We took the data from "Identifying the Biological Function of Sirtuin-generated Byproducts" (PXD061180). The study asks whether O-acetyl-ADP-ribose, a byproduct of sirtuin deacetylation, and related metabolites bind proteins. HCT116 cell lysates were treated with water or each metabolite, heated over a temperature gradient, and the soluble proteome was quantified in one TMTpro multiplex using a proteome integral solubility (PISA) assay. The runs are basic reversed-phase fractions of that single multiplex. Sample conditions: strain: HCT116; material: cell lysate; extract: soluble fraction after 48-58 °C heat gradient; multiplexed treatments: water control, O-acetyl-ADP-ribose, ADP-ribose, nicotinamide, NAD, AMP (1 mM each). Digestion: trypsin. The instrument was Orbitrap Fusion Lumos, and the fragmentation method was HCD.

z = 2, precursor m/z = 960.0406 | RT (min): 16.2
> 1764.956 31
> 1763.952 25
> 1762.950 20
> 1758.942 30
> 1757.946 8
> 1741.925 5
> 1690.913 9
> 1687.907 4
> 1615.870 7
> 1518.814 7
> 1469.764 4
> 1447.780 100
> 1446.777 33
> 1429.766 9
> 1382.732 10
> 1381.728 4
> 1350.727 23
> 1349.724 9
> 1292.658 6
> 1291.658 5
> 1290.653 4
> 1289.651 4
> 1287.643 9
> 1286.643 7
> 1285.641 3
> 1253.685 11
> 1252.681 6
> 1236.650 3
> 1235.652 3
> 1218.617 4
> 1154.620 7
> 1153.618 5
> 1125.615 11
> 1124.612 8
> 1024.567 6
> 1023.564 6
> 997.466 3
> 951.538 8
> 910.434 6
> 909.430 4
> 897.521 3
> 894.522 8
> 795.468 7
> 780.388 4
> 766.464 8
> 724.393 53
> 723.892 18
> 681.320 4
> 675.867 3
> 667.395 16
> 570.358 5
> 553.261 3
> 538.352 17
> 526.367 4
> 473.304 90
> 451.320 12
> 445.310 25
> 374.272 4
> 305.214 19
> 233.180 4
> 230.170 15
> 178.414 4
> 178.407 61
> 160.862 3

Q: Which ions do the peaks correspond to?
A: tag ion 305.214, a_1+ 374.272, a_2+ 445.310, y_1+ 451.320, b_2+ 473.304, y_2+ 538.352, int(PPQTE) 553.261, b_3+ 570.358, y_3+ 667.395, int(PPQTEQ) 681.320, y_10++ 723.892, y_4+ 766.464, b_5+ 795.468, y_5+ 894.522, y_6+ 1023.564, y_6+ 13C 1024.567, y_7+ 1124.612, a_8+ 1125.615, b_8+ 1153.618, b_9-NH3+ 1235.652, b_9-NH3+ 13C 1236.650, b_9+ 1252.681, y_9+ 1349.724, b_10+ 1381.728, y_10+ 1446.777

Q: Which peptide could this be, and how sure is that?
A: [TMTpro]-PAPPQTEQVESK[TMTpro], probability 99%

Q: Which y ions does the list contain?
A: y1, y2, y3, y4, y5, y6, y7, y9 and y10.

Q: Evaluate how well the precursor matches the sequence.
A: By calculation the m/z is 960.0401, which means an error of +0.5 ppm.

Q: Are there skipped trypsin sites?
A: No missed cleavages.